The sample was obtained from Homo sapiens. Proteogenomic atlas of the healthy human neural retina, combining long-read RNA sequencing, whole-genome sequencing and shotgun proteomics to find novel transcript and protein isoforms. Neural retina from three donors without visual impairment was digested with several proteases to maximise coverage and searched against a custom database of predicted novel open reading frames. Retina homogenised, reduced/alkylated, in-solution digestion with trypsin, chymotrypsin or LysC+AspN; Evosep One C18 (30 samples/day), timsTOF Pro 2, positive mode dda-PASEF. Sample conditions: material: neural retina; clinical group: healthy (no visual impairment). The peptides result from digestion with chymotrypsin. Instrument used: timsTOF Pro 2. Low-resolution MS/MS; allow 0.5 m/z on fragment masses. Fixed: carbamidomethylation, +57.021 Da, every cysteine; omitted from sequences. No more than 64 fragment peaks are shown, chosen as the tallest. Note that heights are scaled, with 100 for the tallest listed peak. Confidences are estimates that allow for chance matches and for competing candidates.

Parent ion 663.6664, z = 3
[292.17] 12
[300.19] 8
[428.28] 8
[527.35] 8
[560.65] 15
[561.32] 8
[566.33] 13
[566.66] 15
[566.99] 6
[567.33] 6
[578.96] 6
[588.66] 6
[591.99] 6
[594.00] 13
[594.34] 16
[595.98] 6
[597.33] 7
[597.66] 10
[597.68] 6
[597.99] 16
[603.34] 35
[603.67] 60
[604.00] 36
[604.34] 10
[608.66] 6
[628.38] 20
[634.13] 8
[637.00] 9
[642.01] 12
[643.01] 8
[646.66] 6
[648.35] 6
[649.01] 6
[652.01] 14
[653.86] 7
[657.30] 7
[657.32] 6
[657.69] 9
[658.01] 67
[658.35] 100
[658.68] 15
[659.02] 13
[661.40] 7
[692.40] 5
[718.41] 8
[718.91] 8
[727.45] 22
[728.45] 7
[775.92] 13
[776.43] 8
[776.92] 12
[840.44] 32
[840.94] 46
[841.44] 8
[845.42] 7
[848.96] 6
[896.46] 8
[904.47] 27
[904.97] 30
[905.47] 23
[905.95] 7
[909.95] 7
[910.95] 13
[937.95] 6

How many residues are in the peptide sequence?
It has 17 residues.

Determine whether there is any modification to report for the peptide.
Nope.

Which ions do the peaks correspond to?
845.42 y14²⁺
909.95 y15²⁺ +E
300.19 b3 +VAE
428.28 b4 +K
527.35 b5 +V
628.38 b6 +T
727.45 b7 +V
604.00 b11²⁺
718.41 b13²⁺ +ND
775.92 b14²⁺ +D
904.47 b16²⁺ +EQ
292.17 y2-H2O
840.44 b8 or b15²⁺
658.01 prec-H2O³⁺
728.45 b7+i

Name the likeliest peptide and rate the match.
VAEKVTVITKHNDDEQY
Assignment confidence: 99%

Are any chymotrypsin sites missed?
No.

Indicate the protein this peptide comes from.
Heat shock protein HSP 90-alpha A2 (HSP90AA2P, Q14568), residues 144 to 160; number of other genes with the same peptide: 1.

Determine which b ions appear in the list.
b3, b4, b5, b6, b7, b11, b13, b14 and b16.